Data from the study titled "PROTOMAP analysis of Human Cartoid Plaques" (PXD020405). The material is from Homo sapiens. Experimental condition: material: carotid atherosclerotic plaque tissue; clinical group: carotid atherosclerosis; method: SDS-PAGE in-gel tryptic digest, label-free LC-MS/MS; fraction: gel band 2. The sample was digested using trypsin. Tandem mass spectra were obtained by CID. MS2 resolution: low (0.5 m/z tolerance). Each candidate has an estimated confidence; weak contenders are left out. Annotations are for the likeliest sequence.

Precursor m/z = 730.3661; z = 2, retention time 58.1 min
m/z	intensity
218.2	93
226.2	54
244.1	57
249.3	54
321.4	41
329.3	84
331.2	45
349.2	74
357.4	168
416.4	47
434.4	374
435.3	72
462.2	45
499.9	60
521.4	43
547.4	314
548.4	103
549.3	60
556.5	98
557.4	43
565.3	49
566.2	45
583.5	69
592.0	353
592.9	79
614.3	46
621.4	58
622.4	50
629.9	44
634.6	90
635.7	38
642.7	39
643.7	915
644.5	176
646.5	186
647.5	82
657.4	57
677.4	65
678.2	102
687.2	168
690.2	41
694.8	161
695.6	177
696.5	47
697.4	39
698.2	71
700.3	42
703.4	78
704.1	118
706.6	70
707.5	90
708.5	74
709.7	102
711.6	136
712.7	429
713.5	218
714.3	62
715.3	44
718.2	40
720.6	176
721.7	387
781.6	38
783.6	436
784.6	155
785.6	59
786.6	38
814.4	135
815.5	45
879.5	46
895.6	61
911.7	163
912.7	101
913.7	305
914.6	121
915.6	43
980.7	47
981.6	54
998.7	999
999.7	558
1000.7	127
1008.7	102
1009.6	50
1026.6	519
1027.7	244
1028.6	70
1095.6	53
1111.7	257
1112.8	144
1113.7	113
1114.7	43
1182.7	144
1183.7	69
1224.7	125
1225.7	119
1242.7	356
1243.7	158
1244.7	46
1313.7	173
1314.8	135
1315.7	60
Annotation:
mz,ion
218.2,y2
434.4,y4
547.4,y5
646.5,y6
783.6,y7
911.7,y8
998.7,y9
499.9,y9++
1111.7,y10
556.5,y10++
643.7,y11++
687.2,y12++
349.2,b3
462.2,b4
549.3,b5
677.4,b6
814.4,b7
913.7,b8
1026.6,b9
1113.7,b10
1242.7,b11
1313.7,b12
329.3,y3-H2O
416.4,y4-H2O
981.6,y9-NH3
634.6,y11-H2O++
331.2,b3-H2O
895.6,b8-H2O
1008.7,b9-H2O
1095.6,b10-H2O
1224.7,b11-H2O
321.4,a3
521.4,a5
721.7,parent-H2O++
435.3,y4 13C
548.4,y5 13C
647.5,y6 13C
784.6,y7 13C
815.5,b7 13C
912.7,y8 13C
914.6,b8 13C
999.7,y9 13C
1027.7,b9 13C
1112.8,y10 13C
1114.7,b10 13C
1243.7,b11 13C
1314.8,b12 13C
Assignment: SSC[Propionamide]ISQHVISEAK (0.90)
Calculated monoisotopic mass: 1458.7137 Da
Bond coverage: 12 of 12
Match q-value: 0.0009
Protein's organism: Homo sapiens
Precursor neutral mass: 1458.718 Da
Order taken from the database: none